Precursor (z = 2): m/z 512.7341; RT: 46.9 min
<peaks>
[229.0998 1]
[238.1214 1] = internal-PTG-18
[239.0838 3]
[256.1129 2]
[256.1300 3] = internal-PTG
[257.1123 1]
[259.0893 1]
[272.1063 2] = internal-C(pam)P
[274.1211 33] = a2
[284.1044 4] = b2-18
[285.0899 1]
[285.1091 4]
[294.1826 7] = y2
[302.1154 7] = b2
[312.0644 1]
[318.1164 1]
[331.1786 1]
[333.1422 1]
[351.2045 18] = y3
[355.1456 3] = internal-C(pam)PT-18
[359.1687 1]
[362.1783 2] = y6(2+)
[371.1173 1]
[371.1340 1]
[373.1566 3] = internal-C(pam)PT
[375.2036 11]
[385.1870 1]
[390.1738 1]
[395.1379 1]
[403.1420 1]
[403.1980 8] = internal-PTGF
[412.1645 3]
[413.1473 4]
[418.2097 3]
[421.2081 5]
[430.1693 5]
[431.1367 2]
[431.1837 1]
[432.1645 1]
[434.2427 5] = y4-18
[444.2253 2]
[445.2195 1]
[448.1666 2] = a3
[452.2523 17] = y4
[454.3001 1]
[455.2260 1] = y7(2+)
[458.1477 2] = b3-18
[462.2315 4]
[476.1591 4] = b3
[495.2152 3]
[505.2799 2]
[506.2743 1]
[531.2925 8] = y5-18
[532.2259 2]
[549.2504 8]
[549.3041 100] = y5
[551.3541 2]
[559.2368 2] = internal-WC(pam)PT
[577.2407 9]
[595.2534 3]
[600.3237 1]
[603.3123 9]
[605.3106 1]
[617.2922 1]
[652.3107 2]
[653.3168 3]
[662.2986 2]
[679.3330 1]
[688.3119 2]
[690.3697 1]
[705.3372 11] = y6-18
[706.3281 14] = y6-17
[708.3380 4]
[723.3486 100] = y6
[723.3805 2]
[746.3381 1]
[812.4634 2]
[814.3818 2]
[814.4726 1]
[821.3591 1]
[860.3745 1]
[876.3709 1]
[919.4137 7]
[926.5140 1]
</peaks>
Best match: DWC(pam)PTGFK (secure)
Modified residues: propionamide on C3; Chemical formula: C47H65N11O13S; Precursor mass error: +5.1 ppm; Share of listed intensity explained: 70%; Bond coverage: 6 of 7; Termini: one end was not made by the enzyme; Residues whose order the peaks leave open: F7-K8

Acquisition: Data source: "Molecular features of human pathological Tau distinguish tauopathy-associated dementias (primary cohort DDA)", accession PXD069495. The sample material stems from Homo sapiens. The sample: material: cerebral cortex; clinical group: chronic traumatic encephalopathy; extract: sarkosyl-insoluble fraction. The proteins had been digested by trypsin. The mass spectrometer used for acquisition was timsTOF Pro.